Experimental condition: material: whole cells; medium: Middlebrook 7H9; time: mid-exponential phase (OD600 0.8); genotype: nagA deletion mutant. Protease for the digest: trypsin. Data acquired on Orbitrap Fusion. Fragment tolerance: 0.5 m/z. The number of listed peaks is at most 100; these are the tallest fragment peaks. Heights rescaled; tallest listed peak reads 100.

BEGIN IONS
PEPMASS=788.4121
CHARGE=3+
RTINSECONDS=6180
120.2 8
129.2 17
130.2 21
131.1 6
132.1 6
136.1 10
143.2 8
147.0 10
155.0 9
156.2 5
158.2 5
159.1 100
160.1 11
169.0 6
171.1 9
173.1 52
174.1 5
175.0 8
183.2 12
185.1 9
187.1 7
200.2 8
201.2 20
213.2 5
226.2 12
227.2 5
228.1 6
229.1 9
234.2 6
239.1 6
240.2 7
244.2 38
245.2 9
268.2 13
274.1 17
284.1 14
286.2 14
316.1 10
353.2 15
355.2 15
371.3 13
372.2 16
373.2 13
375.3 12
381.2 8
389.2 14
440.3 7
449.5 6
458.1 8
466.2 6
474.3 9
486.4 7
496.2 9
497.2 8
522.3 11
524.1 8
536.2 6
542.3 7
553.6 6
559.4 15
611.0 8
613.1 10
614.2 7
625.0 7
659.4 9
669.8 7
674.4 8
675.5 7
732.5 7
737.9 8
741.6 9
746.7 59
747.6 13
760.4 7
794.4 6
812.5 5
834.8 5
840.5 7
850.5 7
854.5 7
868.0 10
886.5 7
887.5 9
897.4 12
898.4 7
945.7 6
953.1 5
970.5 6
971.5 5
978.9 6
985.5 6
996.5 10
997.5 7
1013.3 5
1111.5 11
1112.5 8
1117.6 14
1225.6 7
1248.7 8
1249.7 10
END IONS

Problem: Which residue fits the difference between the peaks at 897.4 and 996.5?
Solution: Subtraction gives 99.1, which matches the residue mass of valine (V) (99.1).

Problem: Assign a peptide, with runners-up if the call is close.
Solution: SIWSDLGLPGLIDVHTHFMPK - secure, 99%

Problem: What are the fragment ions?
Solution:
ion	m/z
imm(F)	120.2
y1-H2O	129.2
y1-NH3	130.2
y1	147.0
imm(W)	159.1
a2	173.1
b2-H2O	183.2
b2	201.2
y2-H2O	226.2
y2	244.2
y3	375.3
b4	474.3
y4	522.3
y10++	613.1
y5	659.4
a6	674.4
y13++	746.7
y6	760.4
b8-H2O	854.5
y7	897.4
y7 isotope	898.4
y17++	945.7
y8	996.5
y8 isotope	997.5
y9	1111.5
y9 isotope	1112.5

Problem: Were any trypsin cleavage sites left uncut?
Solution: Zero.